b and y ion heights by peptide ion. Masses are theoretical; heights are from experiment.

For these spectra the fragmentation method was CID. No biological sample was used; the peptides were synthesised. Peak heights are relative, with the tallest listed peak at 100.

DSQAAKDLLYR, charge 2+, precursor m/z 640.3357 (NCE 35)
(331.125,9) b3
(338.182,10) y2
(358.664,1) b7^2+
(402.162,16) b4
(439.758,1) y7^2+
(451.266,9) y3
(473.199,11) b5
(475.277,10) y8^2+
(539.306,12) y9^2+
(564.350,45) y4
(582.822,100) y10^2+
(601.294,3) b6
(679.377,43) y5
(716.321,23) b7
(807.472,43) y6
(829.405,4) b8
(878.509,49) y7
(942.489,4) b9
(949.547,37) y8
(1077.605,2) y9
(1105.552,4) b10

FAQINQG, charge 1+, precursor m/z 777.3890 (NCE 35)
(318.141,10) y3
(347.171,24) b3
(431.225,11) y4
(460.255,29) b4
(559.283,17) y5
(574.298,44) b5
(630.321,1) y6
(702.357,100) b6

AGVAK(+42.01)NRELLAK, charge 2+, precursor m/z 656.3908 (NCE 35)
(218.150,19) y2
(228.134,4) b3
(299.171,5) b4
(331.234,16) y3
(365.235,1) y6^2+
(370.214,3) b7^2+
(422.256,1) y7^2+
(434.735,9) b8^2+
(444.318,27) y4
(469.277,11) b5
(491.277,22) b9^2+
(507.309,6) y8^2+
(542.827,33) y9^2+
(547.819,15) b10^2+
(573.361,7) y5
(583.320,12) b6
(592.362,19) y10^2+
(620.872,9) y11^2+
(729.462,7) y6
(739.421,10) b7
(843.505,21) y7
(868.464,40) b8
(981.548,48) b9
(1013.610,14) y8
(1084.647,9) y9
(1094.632,100) b10
(1165.669,85) b11
(1183.716,15) y10

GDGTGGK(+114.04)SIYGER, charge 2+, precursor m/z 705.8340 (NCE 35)
(304.162,8) y2
(331.125,3) b4
(344.156,2) b7^2+
(361.183,49) y3
(387.672,2) b8^2+
(388.146,3) b5
(444.215,4) b9^2+
(445.168,4) b6
(483.754,3) y7^2+
(512.265,7) y8^2+
(524.246,95) y4
(525.746,12) b10^2+
(540.775,36) y9^2+
(554.257,5) b11^2+
(591.299,17) y10^2+
(618.778,7) b12^2+
(619.810,100) y11^2+
(637.330,23) y5
(677.323,25) y12^2+
(687.306,55) b7
(724.362,89) y6
(774.338,6) b8
(887.422,32) b9
(966.500,13) y7
(1023.522,25) y8
(1050.485,29) b10
(1080.543,33) y9
(1107.506,4) b11
(1236.549,11) b12

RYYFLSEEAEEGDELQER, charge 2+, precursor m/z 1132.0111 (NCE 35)
(432.220,9) y3
(483.235,2) b3
(545.304,22) y4
(588.262,6) y10^2+
(674.347,38) y5
(743.388,5) b5
(789.374,14) y6
(795.341,1) b13^2+
(817.363,3) y14^2+
(830.420,5) b6
(846.395,98) y7
(890.897,3) y15^2+
(959.462,9) b7
(972.429,26) y16^2+
(975.438,71) y8
(980.434,3) b16^2+
(1044.955,14) b17^2+
(1053.961,39) y17^2+
(1088.505,21) b8
(1104.480,50) y9
(1159.542,9) b9
(1175.517,51) y10
(1288.584,12) b10
(1304.560,32) y11
(1417.627,9) b11
(1433.603,27) y12
(1520.635,100) y13
(1589.675,24) b13
(1633.719,26) y14
(1718.718,6) b14
(1780.787,18) y15
(1943.850,23) y16
(1959.861,1) b16

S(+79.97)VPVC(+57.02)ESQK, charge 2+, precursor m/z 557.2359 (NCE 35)
(267.074,9) b2
(362.203,2) y3
(424.203,100) y7^2+
(463.195,2) b4
(491.246,3) y4
(651.277,5) y5
(750.345,1) y6
(752.268,1) b6
(847.398,43) y7

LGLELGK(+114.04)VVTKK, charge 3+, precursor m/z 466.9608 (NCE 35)
(171.113,3) b2
(376.255,1) y3
(413.239,2) b4
(437.279,5) y7^2+
(475.324,1) y4
(493.821,10) y8^2+
(558.343,21) y9^2+
(614.885,55) y10^2+
(643.396,100) y11^2+

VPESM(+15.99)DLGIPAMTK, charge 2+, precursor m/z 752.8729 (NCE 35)
(248.160,3) y2
(326.171,4) b3
(379.201,5) y3
(413.203,2) b4
(450.238,3) y4
(473.257,2) y9^2+
(546.775,3) y10^2+
(547.291,100) y5
(560.238,5) b5
(654.812,1) y12^2+
(660.375,11) y6
(675.265,9) b6
(703.339,96) y13^2+
(717.396,25) y7
(788.349,6) b7
(830.480,16) y8
(845.371,5) b8
(945.507,10) y9
(958.455,45) b9
(1092.543,6) y10
(1126.545,3) b11
(1179.575,18) y11
(1257.585,6) b12
(1308.617,11) y12
(1358.633,4) b13

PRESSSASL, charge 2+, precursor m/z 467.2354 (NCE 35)
(219.134,52) y2
(254.161,6) b2
(290.171,4) y3
(322.654,1) b6^2+
(358.172,14) b7^2+
(377.203,3) y4
(401.688,84) b8^2+
(557.268,9) b5
(644.300,16) b6
(680.310,2) y7
(715.337,100) b7
(802.369,38) b8

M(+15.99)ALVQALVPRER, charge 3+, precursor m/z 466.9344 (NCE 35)
(219.080,14) b2
(279.161,3) y4^2+
(304.162,3) y2
(328.696,14) y5^2+
(332.164,20) b3
(385.238,3) y6^2+
(420.756,9) y7^2+
(431.232,15) b4
(460.263,3) y3
(484.785,38) y8^2+
(534.320,100) y9^2+
(557.315,3) y4
(559.291,2) b5
(590.862,89) y10^2+
(626.380,11) y11^2+
(743.412,2) b7

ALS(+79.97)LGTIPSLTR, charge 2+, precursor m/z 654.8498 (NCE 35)
(276.167,2) y2
(352.127,2) b3
(389.251,1) y3
(476.283,2) y4
(522.232,1) b5
(562.789,2) y10^2+
(573.336,100) y5
(623.280,2) b6
(686.420,12) y6
(736.364,3) b7
(787.467,9) y7
(844.489,23) y8
(957.573,4) y9
(1124.571,2) y10